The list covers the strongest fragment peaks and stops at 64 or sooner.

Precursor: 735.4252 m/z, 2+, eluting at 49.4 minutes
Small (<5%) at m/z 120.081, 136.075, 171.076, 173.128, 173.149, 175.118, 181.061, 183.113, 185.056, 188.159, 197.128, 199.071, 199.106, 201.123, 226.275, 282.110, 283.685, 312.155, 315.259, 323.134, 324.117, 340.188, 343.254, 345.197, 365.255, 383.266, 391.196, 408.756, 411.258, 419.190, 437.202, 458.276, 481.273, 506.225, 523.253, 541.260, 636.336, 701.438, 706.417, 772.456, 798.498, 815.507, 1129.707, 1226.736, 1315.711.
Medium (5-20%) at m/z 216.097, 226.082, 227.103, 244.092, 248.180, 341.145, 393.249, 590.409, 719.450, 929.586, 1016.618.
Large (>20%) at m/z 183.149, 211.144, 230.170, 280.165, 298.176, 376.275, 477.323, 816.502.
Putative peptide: NEPLSLPELTK[TMT6plex]
Assignment confidence: secure, 99%
Mods: a TMT 6/10/11-plex tag on K11 | Theoretical neutral mass: 1468.8340 Da | Matched intensity: 83% | Backbone bonds with an ion: 9 of 10 | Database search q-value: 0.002 | Protein match: Gem-associated protein 5 (GEMIN5, Q8TEQ6) | Observed mass: 1468.836 Da | Residues whose order the peaks leave open: N1-E2
Interpreted peaks:
816.502 y5
280.165 internal-PLS-H2O
230.170 whole tag
298.176 internal-PLS
183.149 internal-PL-CO
211.144 internal-PL
376.275 y1
477.323 y2
590.409 y3
244.092 b2
341.145 b3
1016.618 y7
216.097 a2
227.103 internal-EP
719.450 y4
929.586 y6
226.082 b2-H2O
408.756 y5^2+
798.498 y5-H2O
340.188 internal-EPL
199.106 internal-EP-CO
201.123 internal-LS
183.113 internal-LS-H2O
324.117 b3-NH3
701.438 y4-H2O
411.258 internal-PLSL
173.128 internal-LS-CO
1129.707 y8
323.134 b3-H2O
437.202 b4-NH3
523.253 b5-H2O
636.336 b6-H2O
541.260 b5

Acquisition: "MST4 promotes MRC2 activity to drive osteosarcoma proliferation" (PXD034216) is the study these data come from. Species of origin: Homo sapiens. Recorded for this sample: strain: SaOS-2; material: osteosarcoma cells; tmt mix: MST4 overexpression and empty vector control, three replicates each. Enzyme: trypsin. Instrument: Orbitrap Fusion (fragmentation by HCD).